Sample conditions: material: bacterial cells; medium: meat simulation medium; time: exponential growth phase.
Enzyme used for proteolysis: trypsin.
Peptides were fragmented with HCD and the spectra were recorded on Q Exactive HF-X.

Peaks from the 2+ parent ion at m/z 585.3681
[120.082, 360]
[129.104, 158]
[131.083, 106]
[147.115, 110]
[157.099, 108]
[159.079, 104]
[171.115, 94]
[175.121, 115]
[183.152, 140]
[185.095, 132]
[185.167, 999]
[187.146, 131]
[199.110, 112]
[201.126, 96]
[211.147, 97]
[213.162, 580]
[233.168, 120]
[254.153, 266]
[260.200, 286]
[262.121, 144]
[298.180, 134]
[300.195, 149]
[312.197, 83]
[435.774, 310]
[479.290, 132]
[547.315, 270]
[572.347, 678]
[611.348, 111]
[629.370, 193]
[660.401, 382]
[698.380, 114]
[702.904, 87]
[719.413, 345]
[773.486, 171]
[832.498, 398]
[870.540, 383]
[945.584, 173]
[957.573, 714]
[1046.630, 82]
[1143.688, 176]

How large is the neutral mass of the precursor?
Neutral mass = 2 × (m/z − 1.00728) = 1168.722 Da.

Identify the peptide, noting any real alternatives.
{"LVSPILTADLK": 0.99}

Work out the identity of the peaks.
{"147.12": "y1 +K", "260.20": "y2 +L", "547.32": "y5 +TAD", "660.40": "y6 +L", "773.49": "y7 +I", "870.54": "y8 +P", "435.77": "y8++", "957.57": "y9 +S", "479.29": "y9++", "213.16": "b2 +LV", "300.20": "b3 +S", "129.10": "y1-H2O", "185.17": "a2", "157.10": "SP-CO internal", "183.15": "PI-CO internal", "185.10": "SP internal", "211.15": "PI internal", "298.18": "SPI internal", "611.35": "PILTAD internal"}

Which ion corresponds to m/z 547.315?
m/z 547.315 = y5; the last 5 residues (TADLK), charge 1+.

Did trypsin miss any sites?
No, none.